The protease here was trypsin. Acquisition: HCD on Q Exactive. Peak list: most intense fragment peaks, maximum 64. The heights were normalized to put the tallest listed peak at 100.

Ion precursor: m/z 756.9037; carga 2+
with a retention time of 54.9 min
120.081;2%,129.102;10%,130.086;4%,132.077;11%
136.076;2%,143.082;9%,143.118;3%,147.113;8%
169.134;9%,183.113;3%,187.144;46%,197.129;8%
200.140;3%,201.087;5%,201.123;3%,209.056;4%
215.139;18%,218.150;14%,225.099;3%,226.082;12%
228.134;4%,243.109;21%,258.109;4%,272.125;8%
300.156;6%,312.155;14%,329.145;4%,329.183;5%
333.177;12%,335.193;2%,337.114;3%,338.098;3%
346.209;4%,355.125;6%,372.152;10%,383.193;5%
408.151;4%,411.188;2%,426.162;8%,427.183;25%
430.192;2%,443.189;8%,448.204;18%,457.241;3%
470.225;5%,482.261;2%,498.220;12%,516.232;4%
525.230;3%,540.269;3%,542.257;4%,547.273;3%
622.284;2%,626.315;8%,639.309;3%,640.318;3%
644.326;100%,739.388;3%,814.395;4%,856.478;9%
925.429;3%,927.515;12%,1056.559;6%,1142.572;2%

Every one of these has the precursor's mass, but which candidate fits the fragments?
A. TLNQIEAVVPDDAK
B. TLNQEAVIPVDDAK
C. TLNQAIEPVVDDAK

B, that is, TLNQEAVIPVDDAK. Matched b and y ions by option: 9 for A, 12 for B and 9 for C.

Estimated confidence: 0.99
Assigned peaks:
mz,ion
129.102,y1-H2O+
130.086,y1-NH3+
147.113,y1+
187.144,a2+
197.129,b2-H2O+
200.140,y2-H2O+
201.087,int(EA)
201.123,y2-NH3+
215.139,b2+
218.150,y2+
228.134,int(LN)
243.109,int(NQ)
258.109,int(QE)
300.156,int(EAV)
312.155,b3-NH3+
329.145,int(QEA)
329.183,b3+
333.177,y3+
372.152,int(NQE)
427.183,int(PVDD)
430.192,y4-H2O+
443.189,int(NQEA)
448.204,y4+
457.241,b4+
498.220,int(PVDDA)
547.273,y5+
626.315,y6-H2O+
639.309,b6-H2O+
644.326,y6+
856.478,y8+
927.515,y9+
1056.559,y10+